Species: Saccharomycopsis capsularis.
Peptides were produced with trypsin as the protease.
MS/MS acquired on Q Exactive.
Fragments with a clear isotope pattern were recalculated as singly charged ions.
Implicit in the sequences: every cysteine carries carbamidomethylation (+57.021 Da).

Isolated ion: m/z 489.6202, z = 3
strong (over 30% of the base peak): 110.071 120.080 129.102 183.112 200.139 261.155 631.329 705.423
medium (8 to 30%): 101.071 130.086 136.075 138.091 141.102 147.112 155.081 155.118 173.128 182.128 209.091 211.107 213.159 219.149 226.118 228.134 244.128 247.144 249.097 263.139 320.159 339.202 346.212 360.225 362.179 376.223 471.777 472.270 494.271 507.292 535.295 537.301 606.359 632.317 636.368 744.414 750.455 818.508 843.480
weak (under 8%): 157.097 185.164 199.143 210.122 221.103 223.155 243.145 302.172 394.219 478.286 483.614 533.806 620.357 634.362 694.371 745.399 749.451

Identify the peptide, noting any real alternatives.
QVGVQHLVVFVNK
Confidence in the match: 0.99

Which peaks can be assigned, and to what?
{"a1": 101.071, "immonium H": 110.071, "immonium F": 120.080, "y1-H2O": 129.102, "y1-NH3": 130.086, "y1": 147.112, "internal VG": 157.097, "internal LV-CO": 185.164, "internal VV": 199.143, "a2": 200.139, "b2-H2O": 210.122, "b2-NH3": 211.107, "internal LV": 213.159, "internal VF-CO": 219.149, "b2": 228.134, "y2-H2O": 243.145, "y2-NH3": 244.128, "internal VF": 247.144, "y2": 261.155, "internal VVF": 346.212, "y3": 360.225, "b9-H2O²⁺": 471.777, "b9-NH3²⁺": 472.270, "y8²⁺": 478.286, "precursor-H2O³⁺": 483.614, "b5-H2O": 494.271, "y4": 507.292, "y9-NH3²⁺": 533.806, "y5": 606.359, "y11²⁺": 620.357, "b6-H2O": 631.329, "b6-NH3": 632.317, "y6": 705.423, "b7-H2O": 744.414, "b7-NH3": 745.399, "y7": 818.508, "b8-H2O": 843.480}

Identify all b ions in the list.
b2.

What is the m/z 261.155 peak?
The peak at m/z 261.155 belongs to y2, i.e. the last 2 residues (NK), charge 1+.

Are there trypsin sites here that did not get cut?
None.

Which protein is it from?
Elongation factor Tu (DASC09_044980, A0AAV5QQH5, Saccharomycopsis crataegensis), residues 156 to 168.